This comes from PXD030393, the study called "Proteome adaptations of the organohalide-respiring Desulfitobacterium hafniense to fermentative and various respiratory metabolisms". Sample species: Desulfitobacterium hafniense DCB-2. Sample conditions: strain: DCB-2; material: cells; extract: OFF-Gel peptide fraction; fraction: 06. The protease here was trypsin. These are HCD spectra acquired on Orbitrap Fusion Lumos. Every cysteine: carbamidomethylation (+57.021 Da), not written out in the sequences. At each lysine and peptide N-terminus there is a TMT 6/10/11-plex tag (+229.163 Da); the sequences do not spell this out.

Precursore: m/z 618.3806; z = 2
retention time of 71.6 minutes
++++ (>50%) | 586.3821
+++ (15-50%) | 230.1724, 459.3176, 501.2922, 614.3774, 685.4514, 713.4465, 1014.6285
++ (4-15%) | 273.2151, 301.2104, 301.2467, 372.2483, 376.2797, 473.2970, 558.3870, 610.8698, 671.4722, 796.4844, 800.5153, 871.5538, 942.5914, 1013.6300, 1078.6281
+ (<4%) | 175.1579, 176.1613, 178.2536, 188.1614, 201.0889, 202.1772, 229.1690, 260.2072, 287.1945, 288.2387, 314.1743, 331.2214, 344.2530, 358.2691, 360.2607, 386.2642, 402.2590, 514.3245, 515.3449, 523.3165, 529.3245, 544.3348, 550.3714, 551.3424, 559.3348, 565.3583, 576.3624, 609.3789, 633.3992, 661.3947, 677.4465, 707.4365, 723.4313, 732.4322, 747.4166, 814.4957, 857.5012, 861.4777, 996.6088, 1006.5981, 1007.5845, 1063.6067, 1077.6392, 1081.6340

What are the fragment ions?
tag ion at 230.1724; a1 at 273.2151; b1 at 301.2104; int AEL at 314.1743; a2 at 344.2530; y1-H2O at 358.2691; b2 at 372.2483; y1 at 376.2797; y2-CH4SO at 459.3176; a3 at 473.2970; b3 at 501.2922; y2 at 523.3165; y3-CH4SO at 558.3870; a4 at 586.3821; precursor-H2O(2+) at 609.3789; b4 at 614.3774; y4-CH4SO at 671.4722; a5 at 685.4514; b5 at 713.4465; b6-CH4SO at 796.4844; y5-CH4SO at 800.5153; y6-CH4SO at 871.5538

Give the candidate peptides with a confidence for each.
1. AAELVM(+15.99)K (very strong)
Looks chimeric with: GVQFAEK (2+), giving b2 at 386.2642; b3 at 514.3245; y3 at 576.3624; b4 at 661.3947; y4 at 723.4313; b5 at 732.4322; b6 at 861.4777